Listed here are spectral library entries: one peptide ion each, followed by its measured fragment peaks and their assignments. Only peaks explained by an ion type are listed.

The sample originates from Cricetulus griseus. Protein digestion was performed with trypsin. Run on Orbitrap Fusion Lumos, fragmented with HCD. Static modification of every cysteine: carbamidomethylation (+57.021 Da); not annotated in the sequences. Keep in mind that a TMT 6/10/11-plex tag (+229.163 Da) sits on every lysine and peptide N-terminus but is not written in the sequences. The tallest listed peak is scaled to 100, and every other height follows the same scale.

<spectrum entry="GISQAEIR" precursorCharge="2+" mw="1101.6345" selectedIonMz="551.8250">
<mass>158.092 175.119 200.103 201.087 216.098 230.170 259.197 271.176 287.134 287.192 288.203 372.282 400.219 400.276 416.176 469.297 487.308 488.284 542.819 587.372 597.355 599.313 615.366 616.343 658.409 686.403 703.372 787.451 798.419 815.446 816.460 900.534 928.530</mass>
<relInt>13 71 3 5 5 45 5 18 4 18 94 17 3 24 3 6 19 6 6 10 6 3 48 4 16 65 20 25 5 100 4 4 4</relInt>
<annotation>"y1-NH3+" "y1+" "internal-QA" "internal-AE" "internal-SQ" "tag ion" "a1+" "y2-NH3+" "internal-SQA" "b1+" "y2+" "a2+" "y3-NH3+" "b2+" "internal-SQAE" "b3-H2O+" "b3+" "y4+" "precursor-H2O++" "a4+" "b4-H2O+" "y5-NH3+" "b4+" "y5+" "a5+" "b5+" "y6+" "a6+" "b6-NH3+" "b6+" "y7+" "a7+" "b7+"</annotation>
</spectrum>
P(correct): 99%

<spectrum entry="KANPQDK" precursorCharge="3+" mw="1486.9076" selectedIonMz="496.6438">
<mass>230.170 294.218 329.737 358.711 376.276 386.758 435.284 490.969 491.303 499.314 556.827 587.429 602.335 619.362 658.466 716.415 744.513 772.509 830.458 901.495</mass>
<relInt>100 15 15 10 51 49 5 21 48 10 22 13 10 17 7 44 5 26 8 11</relInt>
<annotation>"tag ion" "b1++" "b2++" "y4++" "y1+" "b3++" "b4++" "precursor-NH3+++" "y2+" "b5++" "b6++" "b1+" "y3-NH3+" "y3+" "b2+" "y4+" "a3+" "b3+" "y5+" "y6+"</annotation>
</spectrum>
P(correct): 99%

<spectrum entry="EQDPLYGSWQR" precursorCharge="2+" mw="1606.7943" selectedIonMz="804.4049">
<mass>136.076 158.092 159.092 175.119 183.149 211.144 230.170 286.151 303.178 331.218 359.213 459.276 472.229 487.272 489.256 584.288 602.299 633.311 699.351 784.442 796.378 812.436 975.501 1006.511 1032.521 1033.524 1101.544 1119.551</mass>
<relInt>13 6 27 38 6 9 85 10 5 17 31 9 4 18 5 5 100 7 10 10 5 22 5 91 8 10 4 6</relInt>
<annotation>"immonium Y" "y1-NH3+" "immonium W" "y1+" "internal-PL-CO" "internal-PL" "tag ion" "y2-NH3+" "y2+" "a1+" "b1+" "a2+" "y3-NH3+" "b2+" "y3+" "b3-H2O+" "b3+" "y5+" "b4+" "a5+" "y6+" "b5+" "b6+" "y8+" "b7+" "b7+ isotope" "b8-H2O+" "b8+"</annotation>
</spectrum>
P(correct): 99%

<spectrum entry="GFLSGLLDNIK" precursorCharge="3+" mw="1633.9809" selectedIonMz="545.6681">
<mass>230.170 376.276 434.261 489.361 547.345 586.373 603.403 634.376 673.392 691.398 701.403 718.431 776.487 804.483 1032.591</mass>
<relInt>25 78 23 17 13 10 19 41 7 100 16 28 36 35 14</relInt>
<annotation>"tag ion" "y1+" "b2+" "y2+" "b3+" "y3-NH3+" "y3+" "b4+" "b5-H2O+" "b5+" "y4-NH3+" "y4+" "a6+" "b6+" "b8+"</annotation>
</spectrum>
P(correct): 99%